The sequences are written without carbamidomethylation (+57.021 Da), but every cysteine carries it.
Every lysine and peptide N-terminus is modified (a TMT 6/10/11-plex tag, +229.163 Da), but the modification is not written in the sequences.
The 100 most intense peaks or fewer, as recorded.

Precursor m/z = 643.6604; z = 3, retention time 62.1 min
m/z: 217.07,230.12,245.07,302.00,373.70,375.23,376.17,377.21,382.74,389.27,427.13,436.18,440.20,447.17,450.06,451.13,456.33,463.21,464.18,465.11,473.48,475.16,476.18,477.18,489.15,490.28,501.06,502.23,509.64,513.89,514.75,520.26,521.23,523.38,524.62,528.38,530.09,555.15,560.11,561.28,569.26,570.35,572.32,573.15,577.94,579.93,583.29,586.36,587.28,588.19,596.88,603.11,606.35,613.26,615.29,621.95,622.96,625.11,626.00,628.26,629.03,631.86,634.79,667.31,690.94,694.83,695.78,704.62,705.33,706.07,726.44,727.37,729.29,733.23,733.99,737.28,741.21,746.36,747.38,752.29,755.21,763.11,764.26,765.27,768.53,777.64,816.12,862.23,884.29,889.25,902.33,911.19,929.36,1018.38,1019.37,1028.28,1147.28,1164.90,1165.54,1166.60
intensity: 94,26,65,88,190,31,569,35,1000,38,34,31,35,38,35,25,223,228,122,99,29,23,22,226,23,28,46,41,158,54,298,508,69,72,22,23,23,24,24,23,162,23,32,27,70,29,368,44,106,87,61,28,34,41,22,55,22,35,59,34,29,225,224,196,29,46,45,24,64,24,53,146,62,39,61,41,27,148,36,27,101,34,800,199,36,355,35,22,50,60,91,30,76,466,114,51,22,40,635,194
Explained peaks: 376.17 (y(1)), 377.21 (y(1) 13C), 382.74 (y(5)^2), 440.20 (b(2)), 456.33 (y(6)^2), 463.21 (y(2)), 509.64 (b(6)^2), 520.26 (y(3)), 521.23 (y(3) 13C), 569.26 (b(3)), 570.35 (b(3) 13C), 583.29 (b(7)^2), 631.86 (b(8)^2), 667.31 (y(4)), 729.29 (b(4)), 746.36 (y(5)-H2O), 764.26 (y(5)), 765.27 (y(5) 13C), 777.64 (b(11)^2), 889.25 (b(5)), 1018.38 (b(6)), 1019.37 (b(6) 13C), 1165.54 (b(7)), 1166.60 (b(7) 13C)
Proposed peptide: PLECCEFPFGSK
Confidence: almost certain, 99%
Elemental formula: C81[13C]8H135N17[15N]2O24S2 | Theoretical neutral mass: 1927.9578 Da | Explained intensity: 62% | Bonds covered: 10 of 11 | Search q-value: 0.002

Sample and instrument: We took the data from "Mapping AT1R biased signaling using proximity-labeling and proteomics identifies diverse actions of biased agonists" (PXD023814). Species sampled: Homo sapiens. Recorded for this sample: material: cells (streptavidin-enriched proximity-labeled proteins); genotype: doxycycline-inducible AT1R-APEX overexpression; extract: biotin-streptavidin enrichment; method: TMT multiplexed labeling, Orbitrap. The digest was prepared with trypsin. The fragmentation method was CID. The fragment scans are low resolution (about ±0.5 m/z).